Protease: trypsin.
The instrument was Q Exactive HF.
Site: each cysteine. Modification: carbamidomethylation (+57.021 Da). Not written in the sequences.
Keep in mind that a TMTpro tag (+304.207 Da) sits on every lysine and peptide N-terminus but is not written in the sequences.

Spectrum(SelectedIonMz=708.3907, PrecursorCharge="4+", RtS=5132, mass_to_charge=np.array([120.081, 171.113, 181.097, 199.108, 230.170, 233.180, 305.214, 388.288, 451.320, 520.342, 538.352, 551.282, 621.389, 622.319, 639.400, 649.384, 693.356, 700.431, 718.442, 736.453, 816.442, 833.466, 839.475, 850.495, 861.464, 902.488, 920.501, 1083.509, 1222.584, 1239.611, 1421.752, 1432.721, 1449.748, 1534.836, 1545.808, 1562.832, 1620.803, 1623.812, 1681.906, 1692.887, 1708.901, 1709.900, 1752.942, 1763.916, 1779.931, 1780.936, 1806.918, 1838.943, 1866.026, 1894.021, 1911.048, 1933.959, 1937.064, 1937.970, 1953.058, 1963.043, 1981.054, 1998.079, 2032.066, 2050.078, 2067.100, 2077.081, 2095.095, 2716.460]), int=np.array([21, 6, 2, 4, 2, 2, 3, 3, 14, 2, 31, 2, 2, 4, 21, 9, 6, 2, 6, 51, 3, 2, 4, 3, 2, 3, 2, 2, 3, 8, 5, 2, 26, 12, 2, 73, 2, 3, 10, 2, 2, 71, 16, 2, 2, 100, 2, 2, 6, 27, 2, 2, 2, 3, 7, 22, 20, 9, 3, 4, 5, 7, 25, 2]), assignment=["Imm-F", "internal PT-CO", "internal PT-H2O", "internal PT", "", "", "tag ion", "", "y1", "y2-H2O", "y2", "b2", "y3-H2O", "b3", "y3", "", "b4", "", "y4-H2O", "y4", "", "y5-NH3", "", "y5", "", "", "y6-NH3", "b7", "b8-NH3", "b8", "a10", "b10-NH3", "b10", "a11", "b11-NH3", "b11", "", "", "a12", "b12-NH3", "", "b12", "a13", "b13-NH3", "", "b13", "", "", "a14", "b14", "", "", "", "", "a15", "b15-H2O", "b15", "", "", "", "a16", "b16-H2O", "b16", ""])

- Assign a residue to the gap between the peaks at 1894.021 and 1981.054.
  The observed gap, 87.033, agrees with the residue mass of serine (S), 87.032.

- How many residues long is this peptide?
  Number of residues: 20.

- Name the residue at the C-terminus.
  Lysine, symbol K.

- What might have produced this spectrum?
  DMAAFNERPIIFALSNPTSK
Confidence in the match: 99%